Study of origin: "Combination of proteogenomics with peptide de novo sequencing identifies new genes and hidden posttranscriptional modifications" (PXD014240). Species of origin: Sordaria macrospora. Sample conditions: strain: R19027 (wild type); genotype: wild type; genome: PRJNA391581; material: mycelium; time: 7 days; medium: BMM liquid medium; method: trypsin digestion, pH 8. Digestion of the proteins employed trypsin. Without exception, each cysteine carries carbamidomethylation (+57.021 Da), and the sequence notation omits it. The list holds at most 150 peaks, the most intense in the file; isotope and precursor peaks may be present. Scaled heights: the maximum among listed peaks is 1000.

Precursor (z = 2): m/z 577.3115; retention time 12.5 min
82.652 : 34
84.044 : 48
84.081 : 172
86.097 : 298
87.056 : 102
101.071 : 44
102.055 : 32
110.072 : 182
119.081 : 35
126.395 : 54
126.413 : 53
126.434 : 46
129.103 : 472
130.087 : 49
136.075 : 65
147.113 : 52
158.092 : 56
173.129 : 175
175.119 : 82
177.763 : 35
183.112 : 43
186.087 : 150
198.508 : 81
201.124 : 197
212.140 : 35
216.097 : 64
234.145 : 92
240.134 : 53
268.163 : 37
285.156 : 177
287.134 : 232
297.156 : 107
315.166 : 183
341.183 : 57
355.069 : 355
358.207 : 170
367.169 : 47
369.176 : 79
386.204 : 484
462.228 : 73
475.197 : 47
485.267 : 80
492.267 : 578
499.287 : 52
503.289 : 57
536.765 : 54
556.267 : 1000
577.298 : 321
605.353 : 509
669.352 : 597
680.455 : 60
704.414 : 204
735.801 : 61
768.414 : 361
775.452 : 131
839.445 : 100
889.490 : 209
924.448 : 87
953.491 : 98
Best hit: VTNAVLPHM[Oxidation]R (prob. 99%)
Chemical formula: C49H84N16O14S; Calculated monoisotopic mass: 1152.6074 Da; Precursor mass error: +0.9 ppm; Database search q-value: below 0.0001; Protein's organism: Sordaria macrospora; Residues the ladder does not order: V1-T2, P7-M9
Explained peaks: [(86.10, "imm(L/I)"), (87.06, "imm(N)"), (110.07, "imm(H)"), (158.09, "y1-NH3"), (173.13, "a2"), (175.12, "y1"), (183.11, "b2-H2O"), (186.09, "internal NA"), (201.12, "b2"), (216.10, "internal TN"), (285.16, "internal NAV"), (287.13, "internal TNA"), (297.16, "b3-H2O"), (315.17, "b3"), (358.21, "a4"), (369.18, "b4-NH3"), (386.20, "b4"), (485.27, "b5"), (492.27, "y4-CH4SO"), (556.27, "y4"), (605.35, "y5-CH4SO"), (669.35, "y5"), (768.41, "y6"), (775.45, "y7-CH4SO"), (839.45, "y7"), (953.49, "y8")]